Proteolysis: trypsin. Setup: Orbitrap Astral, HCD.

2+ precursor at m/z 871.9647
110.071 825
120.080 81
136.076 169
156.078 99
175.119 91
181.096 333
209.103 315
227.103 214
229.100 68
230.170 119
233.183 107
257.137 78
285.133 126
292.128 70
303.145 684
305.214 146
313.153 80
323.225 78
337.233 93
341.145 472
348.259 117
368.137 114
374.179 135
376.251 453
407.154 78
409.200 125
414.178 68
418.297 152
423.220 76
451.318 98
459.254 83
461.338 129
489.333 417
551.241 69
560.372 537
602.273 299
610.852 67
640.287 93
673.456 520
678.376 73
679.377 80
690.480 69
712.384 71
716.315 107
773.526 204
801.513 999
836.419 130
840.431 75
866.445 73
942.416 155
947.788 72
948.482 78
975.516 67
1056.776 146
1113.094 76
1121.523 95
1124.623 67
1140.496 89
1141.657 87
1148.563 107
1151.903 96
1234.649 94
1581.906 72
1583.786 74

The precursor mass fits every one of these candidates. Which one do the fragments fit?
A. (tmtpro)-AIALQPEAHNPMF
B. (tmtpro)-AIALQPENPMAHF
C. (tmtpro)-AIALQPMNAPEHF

B; (tmtpro)-AIALQPENPMAHF.

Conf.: confident, 99%
Explained peaks: 110.07 = imm(H) | 120.08 = imm(F) | 209.10 = internal AH | 227.10 = internal PE | 229.10 = internal PM | 285.13 = y2-H2O | 303.15 = y2 | 305.21 = whole tag | 341.15 = internal PEN | 348.26 = a1 | 374.18 = y3 | 376.25 = b1 | 414.18 = y7-H2O++ | 461.34 = a2 | 489.33 = b2 | 560.37 = b3 | 602.27 = y5 | 673.46 = b4 | 716.32 = y6 | 801.51 = b5 | 942.42 = y8 | 1124.62 = b8-NH3 | 1141.66 = b8